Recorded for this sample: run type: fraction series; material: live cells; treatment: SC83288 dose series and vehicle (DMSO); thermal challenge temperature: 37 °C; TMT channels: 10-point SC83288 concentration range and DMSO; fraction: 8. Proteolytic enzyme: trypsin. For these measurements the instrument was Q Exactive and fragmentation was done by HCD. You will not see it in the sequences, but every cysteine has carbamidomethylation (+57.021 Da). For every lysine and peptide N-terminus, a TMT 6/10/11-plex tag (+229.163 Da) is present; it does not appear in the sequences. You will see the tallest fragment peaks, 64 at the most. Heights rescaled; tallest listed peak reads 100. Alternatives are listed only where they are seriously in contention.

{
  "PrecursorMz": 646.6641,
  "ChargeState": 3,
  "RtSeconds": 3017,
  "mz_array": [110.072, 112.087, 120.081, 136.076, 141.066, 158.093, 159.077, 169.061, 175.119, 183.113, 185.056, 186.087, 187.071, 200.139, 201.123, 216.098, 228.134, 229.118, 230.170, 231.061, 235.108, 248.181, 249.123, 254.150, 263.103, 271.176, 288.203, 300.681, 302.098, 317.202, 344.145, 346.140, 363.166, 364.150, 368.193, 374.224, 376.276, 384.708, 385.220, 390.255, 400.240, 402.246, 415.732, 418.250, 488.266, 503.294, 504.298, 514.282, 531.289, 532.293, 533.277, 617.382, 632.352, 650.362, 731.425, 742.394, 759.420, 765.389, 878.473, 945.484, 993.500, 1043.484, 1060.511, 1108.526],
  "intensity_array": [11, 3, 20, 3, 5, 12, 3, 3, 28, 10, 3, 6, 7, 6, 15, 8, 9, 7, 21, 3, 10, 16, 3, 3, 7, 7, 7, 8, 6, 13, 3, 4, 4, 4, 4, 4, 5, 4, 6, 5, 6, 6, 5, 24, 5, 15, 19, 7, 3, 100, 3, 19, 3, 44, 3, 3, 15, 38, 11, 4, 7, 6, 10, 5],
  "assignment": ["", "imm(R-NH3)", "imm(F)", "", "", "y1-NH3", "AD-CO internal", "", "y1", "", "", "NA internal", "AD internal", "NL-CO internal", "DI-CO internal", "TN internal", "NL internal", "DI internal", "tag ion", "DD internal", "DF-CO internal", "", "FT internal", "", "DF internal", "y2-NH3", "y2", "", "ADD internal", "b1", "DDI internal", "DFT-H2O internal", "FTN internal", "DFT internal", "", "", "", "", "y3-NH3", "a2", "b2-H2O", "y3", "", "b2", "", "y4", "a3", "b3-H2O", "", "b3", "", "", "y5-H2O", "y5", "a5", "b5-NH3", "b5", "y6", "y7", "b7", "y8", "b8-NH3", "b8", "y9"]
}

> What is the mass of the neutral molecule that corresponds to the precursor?
1936.970 Da; that is (m/z − 1.00728) times 3.

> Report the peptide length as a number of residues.
15 amino acid residues.

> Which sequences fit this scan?
STNLNADDIDFTNLR [near certain]

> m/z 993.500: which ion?
m/z 993.500 is due to y8, that is, the last 8 residues (DIDFTNLR), charge 1+.

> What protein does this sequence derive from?
Uncharacterized protein PF3D7_1120000 (PF11_0207, Q8IIG7), residues 109 to 123.